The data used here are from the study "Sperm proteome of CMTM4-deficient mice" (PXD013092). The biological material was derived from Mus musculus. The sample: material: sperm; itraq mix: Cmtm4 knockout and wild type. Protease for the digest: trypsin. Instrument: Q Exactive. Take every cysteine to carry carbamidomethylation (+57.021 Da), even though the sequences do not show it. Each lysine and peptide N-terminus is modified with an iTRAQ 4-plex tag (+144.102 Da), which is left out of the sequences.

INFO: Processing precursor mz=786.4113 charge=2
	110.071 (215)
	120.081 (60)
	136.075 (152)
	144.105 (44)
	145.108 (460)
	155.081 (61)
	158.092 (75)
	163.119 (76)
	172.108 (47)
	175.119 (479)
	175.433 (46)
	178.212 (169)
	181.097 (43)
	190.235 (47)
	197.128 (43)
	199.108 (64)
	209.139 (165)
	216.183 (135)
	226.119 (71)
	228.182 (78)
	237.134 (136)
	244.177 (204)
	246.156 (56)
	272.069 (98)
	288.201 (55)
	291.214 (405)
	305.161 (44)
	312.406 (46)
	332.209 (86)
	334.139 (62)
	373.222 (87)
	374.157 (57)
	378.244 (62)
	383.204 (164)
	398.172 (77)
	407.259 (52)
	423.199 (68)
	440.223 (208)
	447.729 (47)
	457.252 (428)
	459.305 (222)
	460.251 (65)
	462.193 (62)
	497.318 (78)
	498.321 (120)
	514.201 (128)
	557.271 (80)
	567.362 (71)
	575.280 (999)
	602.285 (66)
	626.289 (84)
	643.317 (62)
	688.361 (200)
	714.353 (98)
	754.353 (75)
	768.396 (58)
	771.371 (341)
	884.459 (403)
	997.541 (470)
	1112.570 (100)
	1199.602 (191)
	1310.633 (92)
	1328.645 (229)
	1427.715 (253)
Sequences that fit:
1) VESDIIGAGEGPQR 0.99
Modified residues: only the fixed ones
Calculated monoisotopic mass: 1570.8073 Da
Mass error: +0.5 ppm
Explained intensity: 62%
Bonds covered: 10 of 13
Species: Mus musculus
Ions assigned:
m/z 145.108: tag ion
m/z 155.081: internal GP
m/z 158.092: y1-NH3
m/z 175.119: y1
m/z 216.183: a1
m/z 226.119: internal PQ
m/z 244.177: b1
m/z 373.222: b2
m/z 383.204: y3-NH3
m/z 440.223: y4-NH3
m/z 457.252: y4
m/z 460.251: b3
m/z 557.271: b4-H2O
m/z 575.280: b4
m/z 626.289: y6-NH3
m/z 643.317: y6
m/z 688.361: b5
m/z 714.353: y7
m/z 754.353: y8-NH3
m/z 771.371: y8
m/z 884.459: y9
m/z 997.541: y10
m/z 1112.570: y11
m/z 1199.602: y12
m/z 1310.633: y13-H2O
m/z 1328.645: y13